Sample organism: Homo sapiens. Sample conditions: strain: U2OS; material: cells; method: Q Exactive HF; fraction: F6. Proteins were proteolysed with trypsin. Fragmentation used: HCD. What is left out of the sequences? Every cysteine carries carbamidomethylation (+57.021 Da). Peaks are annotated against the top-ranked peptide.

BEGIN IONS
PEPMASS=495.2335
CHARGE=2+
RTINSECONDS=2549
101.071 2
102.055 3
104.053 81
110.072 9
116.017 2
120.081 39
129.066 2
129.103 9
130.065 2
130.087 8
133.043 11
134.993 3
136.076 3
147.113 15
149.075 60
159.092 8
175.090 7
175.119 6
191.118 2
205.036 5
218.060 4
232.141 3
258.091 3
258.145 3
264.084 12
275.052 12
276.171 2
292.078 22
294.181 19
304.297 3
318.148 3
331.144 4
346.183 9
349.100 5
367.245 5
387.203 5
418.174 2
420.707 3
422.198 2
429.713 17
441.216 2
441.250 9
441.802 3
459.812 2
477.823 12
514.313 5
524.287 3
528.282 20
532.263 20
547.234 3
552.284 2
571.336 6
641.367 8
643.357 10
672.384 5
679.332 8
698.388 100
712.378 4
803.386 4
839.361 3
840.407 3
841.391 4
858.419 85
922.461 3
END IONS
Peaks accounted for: 104.053 is M immonium; 120.081 is F immonium; 129.103 is y1-H2O; 130.087 is y1-NH3; 133.043 is C(cam) immonium; 147.113 is y1; 218.060 is int(CG); 258.145 is int(GLS); 264.084 is a2; 276.171 is y2-H2O; 292.078 is b2; 294.181 is y2; 331.144 is int(CGL); 349.100 is b3; 418.174 is int(CGLS); 420.707 is y7-H2O 2+; 429.713 is y7 2+; 441.250 is y3; 528.282 is y4; 641.367 is y5; 698.388 is y6; 840.407 is y7-H2O; 841.391 is y7-NH3; 858.419 is y7
Best hit: MCGLSFFK, very high, 99%
PTMs: only the fixed ones
Formula: C45H68N10O11S2
Precursor error: +1.4 ppm
From protein: PHD finger protein 20-like protein 1 (PHF20L1, A8MW92)
Protein positions: 750-757
Measured neutral mass: 988.452 Da
Order not fixed by the main ion series: none